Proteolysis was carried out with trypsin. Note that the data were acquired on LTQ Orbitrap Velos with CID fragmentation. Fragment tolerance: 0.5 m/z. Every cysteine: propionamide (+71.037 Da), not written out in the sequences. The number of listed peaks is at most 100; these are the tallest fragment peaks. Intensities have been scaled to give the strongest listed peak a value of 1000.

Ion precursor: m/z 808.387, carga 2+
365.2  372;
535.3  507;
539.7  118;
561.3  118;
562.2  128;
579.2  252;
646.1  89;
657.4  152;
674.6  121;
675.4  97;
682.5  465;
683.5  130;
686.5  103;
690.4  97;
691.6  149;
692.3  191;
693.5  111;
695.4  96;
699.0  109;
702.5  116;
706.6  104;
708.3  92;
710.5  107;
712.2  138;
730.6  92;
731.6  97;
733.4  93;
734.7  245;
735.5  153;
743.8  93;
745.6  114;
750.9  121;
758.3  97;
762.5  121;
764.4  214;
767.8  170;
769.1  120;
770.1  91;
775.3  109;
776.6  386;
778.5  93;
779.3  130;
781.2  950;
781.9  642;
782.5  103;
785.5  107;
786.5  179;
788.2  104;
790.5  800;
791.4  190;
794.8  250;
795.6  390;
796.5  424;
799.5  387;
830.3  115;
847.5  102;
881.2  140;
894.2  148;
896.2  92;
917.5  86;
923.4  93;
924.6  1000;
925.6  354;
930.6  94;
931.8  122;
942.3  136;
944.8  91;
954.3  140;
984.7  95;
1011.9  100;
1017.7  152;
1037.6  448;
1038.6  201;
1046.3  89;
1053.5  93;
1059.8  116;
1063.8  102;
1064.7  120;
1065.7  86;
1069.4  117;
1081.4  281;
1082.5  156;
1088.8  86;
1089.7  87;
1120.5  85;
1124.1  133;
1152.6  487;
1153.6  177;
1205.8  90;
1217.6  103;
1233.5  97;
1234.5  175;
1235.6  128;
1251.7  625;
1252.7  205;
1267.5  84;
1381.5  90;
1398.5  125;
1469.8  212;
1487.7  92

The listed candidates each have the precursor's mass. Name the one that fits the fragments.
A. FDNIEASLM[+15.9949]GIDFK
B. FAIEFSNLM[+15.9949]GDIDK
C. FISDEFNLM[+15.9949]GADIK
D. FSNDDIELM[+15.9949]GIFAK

D. The b and y ions that match come to 5 for A, 5 for B, 3 for C and 17 for D.

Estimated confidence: almost certain, 99%
Fragment annotation: 365.2 y3+ | 535.3 y5+ | 561.3 b5-H2O+ | 562.2 b5-NH3+ | 579.2 b5+ | 682.5 y6+ | 683.5 y6+ isotope | 691.6 y12++ | 692.3 b6+ | 693.5 b6+ isotope | 795.6 y7+ | 799.5 p-H2O++ | 924.6 y8+ | 925.6 y8+ isotope | 1037.6 y9+ | 1038.6 y9+ isotope | 1081.4 b9+ | 1082.5 b9+ isotope | 1120.5 b10-H2O+ | 1152.6 y10+ | 1153.6 y10+ isotope | 1233.5 b11-H2O+ | 1234.5 b11-NH3+ | 1235.6 b11-NH3+ isotope | 1251.7 b11+ | 1252.7 b11+ isotope | 1267.5 y11+ | 1381.5 y12+ or b12-NH3+ | 1398.5 b12+ | 1469.8 b13+